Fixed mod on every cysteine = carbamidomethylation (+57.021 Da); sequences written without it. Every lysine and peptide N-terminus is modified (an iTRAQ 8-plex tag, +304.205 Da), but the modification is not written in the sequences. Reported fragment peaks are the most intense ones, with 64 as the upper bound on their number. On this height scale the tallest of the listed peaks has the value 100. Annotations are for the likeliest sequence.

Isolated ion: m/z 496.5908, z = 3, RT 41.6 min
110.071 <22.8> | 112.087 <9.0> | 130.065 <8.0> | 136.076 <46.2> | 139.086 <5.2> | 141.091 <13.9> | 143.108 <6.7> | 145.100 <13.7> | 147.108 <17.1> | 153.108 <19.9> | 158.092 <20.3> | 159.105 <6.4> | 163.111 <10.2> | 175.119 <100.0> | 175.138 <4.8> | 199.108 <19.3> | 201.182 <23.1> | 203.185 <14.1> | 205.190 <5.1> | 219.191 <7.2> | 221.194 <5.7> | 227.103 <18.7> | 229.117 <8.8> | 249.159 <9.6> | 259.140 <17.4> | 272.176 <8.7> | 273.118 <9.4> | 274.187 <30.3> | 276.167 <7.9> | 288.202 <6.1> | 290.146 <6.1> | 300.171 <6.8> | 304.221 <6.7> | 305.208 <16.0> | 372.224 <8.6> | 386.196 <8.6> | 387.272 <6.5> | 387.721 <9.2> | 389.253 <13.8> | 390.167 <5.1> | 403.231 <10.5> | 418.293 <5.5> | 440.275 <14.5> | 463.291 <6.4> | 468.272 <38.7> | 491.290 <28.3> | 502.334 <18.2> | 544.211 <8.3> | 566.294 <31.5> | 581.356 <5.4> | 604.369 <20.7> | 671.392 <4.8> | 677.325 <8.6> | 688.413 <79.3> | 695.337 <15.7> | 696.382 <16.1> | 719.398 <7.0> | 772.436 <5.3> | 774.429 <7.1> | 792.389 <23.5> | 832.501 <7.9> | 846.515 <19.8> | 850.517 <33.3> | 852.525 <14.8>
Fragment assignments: 175.119 y1, 136.076 imm. Y, 468.272 b1, 566.294 y4, 792.389 y6, 158.092 y1-17, 696.382 b3, 695.337 y5, 403.231 y3, 273.118 y2-17, 112.087 imm. R-17, 677.325 y5-18, 290.146 y2, 581.356 b2, 390.167 internal PEY
Candidates:
  YLDPEYIDR [0.99]
Modified residues: only the fixed ones
Formula: C61[13C]7H102N15[15N]O21
Monoisotopic mass: 1486.7611 Da
Mass error: -7.0 ppm
Intensity explained: 34%
Bonds covered: 8 of 8
Source protein: Dynactin subunit 3 (DCTN3, A0A452ENA9)
Protein positions: 67-75
Observed mass: 1486.751 Da

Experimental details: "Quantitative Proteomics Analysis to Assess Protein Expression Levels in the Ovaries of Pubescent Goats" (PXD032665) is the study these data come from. The sample material stems from Capra hircus. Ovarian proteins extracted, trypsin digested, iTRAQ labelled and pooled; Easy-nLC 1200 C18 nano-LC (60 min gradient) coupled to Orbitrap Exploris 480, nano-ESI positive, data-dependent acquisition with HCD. The sample: strain: Anhui white goat; material: ovary; itraq mix: prepubertal and pubertal ovaries. Digestion enzyme: trypsin.